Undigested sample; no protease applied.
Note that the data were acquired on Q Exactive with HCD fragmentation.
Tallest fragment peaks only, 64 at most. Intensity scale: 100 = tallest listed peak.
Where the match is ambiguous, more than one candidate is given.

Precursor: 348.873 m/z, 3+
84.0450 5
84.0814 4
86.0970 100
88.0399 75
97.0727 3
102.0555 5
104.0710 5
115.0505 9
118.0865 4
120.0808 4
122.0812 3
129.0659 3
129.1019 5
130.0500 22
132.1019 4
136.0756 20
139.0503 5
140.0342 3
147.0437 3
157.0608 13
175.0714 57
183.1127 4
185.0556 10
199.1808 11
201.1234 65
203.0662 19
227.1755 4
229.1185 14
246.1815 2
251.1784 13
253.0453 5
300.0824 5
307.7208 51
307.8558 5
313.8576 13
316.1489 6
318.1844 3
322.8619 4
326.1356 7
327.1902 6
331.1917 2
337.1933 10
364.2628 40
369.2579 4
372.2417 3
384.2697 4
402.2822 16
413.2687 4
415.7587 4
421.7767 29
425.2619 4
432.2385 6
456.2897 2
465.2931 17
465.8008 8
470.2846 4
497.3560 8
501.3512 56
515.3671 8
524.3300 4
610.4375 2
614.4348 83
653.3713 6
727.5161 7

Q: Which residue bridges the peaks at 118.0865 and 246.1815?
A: Difference 128.0950, in line with lysine (K) (residue mass 128.0950).

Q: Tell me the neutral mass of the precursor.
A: Take the m/z, subtract 1.00728, multiply what remains by 3, and you get 1043.597 Da.

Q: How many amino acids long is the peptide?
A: 9 residues.

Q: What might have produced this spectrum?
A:
* DSDILVRKV - 99%

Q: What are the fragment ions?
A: Imm-K-NH3 (84.0814), Imm-L/I (86.0970), a(1) (88.0399), y(1) (118.0865), a(2) (175.0714), b(2)-H2O (185.0556), int IL-CO (199.1808), int DI-CO (201.1234), b(2) (203.0662), int IL (227.1755), int DI (229.1185), y(2) (246.1815), y(4)(2+) (251.1784), b(3)-H2O (300.0824), y(5)(2+) (307.7208), int SDI (316.1489), y(6)(2+) (364.2628), int LVR (369.2579), y(3)-H2O (384.2697), y(3) (402.2822), y(7)(2+) (421.7767), y(8)-H2O(2+) (456.2897), y(8)(2+) (465.2931), int LVRK (497.3560), y(4) (501.3512), y(5) (614.4348), y(6) (727.5161)

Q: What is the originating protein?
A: Coiled-coil domain-containing protein 82 (CCDC82, Q8N4S0), residues 197 to 205.